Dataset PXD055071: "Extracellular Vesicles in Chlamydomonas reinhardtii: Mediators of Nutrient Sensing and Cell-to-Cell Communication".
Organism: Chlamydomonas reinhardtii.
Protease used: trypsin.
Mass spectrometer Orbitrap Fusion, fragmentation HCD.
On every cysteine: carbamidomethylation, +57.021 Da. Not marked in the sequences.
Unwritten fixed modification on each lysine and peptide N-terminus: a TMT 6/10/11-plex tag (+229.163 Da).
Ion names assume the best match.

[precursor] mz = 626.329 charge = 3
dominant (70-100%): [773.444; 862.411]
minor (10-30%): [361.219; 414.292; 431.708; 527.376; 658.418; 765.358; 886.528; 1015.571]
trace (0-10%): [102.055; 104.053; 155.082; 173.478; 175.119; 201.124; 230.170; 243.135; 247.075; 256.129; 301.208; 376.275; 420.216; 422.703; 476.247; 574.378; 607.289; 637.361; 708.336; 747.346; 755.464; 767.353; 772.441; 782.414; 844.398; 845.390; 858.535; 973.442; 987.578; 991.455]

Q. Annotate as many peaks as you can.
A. 175.119 y1 +R, 361.219 y3 +SV, 476.247 y4 +D, 607.289 y5 +M, 708.336 y6 +T, 765.358 y7 +G, 862.411 y8 +P, 431.708 y8²⁺, 991.455 y9 +E, 301.208 b1 +A, 414.292 b2 +I, 527.376 b3 +L, 658.418 b4 +M, 773.444 b5 +D, 886.528 b6 +L, 1015.571 b7 +E, 747.346 y7-H2O, 844.398 y8-H2O, 845.390 y8-NH3, 422.703 y8-H2O²⁺, 973.442 y9-H2O, 858.535 a6, 987.578 a7, 155.082 int PG, 243.135 int LE, 247.075 int MD, 256.129 int PGT, 102.055 imm E, 104.053 imm M, 230.170 tag ion

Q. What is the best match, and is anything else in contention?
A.
#1 AILMDLEPGTMDSVR: confident, 99%

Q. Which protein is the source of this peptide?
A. Tubulin beta-1/beta-2 chain (TUBB1, P04690), residues 63 to 77.

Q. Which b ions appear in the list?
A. b1, b2, b3, b4, b5, b6 and b7.